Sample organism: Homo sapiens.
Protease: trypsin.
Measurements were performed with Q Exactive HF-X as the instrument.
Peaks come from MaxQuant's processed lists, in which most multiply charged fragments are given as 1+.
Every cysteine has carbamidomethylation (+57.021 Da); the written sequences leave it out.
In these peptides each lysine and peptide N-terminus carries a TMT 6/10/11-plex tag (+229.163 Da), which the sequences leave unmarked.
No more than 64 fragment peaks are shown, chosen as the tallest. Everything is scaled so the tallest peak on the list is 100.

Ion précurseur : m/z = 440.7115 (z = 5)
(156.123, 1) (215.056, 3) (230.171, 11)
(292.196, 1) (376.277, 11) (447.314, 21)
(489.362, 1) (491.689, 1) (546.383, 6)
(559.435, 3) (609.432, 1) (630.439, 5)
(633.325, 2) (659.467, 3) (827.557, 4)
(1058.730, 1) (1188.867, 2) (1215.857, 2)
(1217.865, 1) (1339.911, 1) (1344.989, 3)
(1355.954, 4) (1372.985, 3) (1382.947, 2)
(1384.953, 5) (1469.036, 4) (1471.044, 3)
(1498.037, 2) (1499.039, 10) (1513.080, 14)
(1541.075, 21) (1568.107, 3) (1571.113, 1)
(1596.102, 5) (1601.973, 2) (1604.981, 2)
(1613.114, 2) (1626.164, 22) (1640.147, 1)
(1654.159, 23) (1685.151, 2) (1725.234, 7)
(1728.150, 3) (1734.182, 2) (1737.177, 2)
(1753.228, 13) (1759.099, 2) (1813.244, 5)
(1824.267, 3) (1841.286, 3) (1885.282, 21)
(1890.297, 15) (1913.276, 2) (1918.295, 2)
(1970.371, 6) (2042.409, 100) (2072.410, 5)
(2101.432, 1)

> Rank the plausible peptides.
KAKKPALVAK
ID confidence: 0.99
Runners-up: none

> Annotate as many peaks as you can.
376.277 y1+
447.314 y2+
546.383 y3+
659.467 y4+
827.557 y6+
1613.114 y9+
1372.985 b4+
1541.075 b6+
1654.159 b7+
1753.228 b8+
1824.267 b9+
1355.954 b4-NH3+
559.435 a1+
1344.989 a4+
1513.080 a6+
1626.164 a7+
1725.234 a8+
230.171 intact tag

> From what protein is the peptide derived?
Elongation factor 1-delta (EEF1D, P29692), residues 186 to 195 (not unique: other genes encoding it, 1).

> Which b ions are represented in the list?
b4, b6, b7, b8 and b9.

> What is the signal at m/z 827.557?
The signal at m/z 827.557 corresponds to y6+, namely the last 6 residues (PALVAK), charge 1+.

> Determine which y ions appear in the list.
y1, y2, y3, y4, y6 and y9.